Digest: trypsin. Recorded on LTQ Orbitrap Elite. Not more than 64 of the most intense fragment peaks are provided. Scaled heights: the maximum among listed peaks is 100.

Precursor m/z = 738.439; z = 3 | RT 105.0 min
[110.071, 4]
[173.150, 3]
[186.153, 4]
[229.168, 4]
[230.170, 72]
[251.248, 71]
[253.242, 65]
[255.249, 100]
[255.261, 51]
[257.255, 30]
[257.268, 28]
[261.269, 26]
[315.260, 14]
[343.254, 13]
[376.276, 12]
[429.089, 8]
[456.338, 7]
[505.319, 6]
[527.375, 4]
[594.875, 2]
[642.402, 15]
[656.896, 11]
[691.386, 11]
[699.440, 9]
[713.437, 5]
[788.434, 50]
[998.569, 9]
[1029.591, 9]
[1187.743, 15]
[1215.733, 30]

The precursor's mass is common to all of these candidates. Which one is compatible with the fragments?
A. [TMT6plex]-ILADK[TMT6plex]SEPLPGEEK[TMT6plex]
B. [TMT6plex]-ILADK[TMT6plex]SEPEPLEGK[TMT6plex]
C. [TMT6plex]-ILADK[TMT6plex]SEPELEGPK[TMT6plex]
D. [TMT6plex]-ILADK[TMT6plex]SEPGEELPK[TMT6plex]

Candidate A: [TMT6plex]-ILADK[TMT6plex]SEPLPGEEK[TMT6plex]. Match counts for b and y ions: 12 for A, 8 for B, 8 for C and 8 for D.

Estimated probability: 0.99
Peak annotations:
tag ion: 230.170
y5: 788.434
b7: 1215.733
a7: 1187.743
b4: 642.402
a1: 315.260
b1: 343.254
y1: 376.276
y4: 691.386
b8++: 656.896
y7: 998.569
b2: 456.338
y2: 505.319
b9++: 713.437
b3: 527.375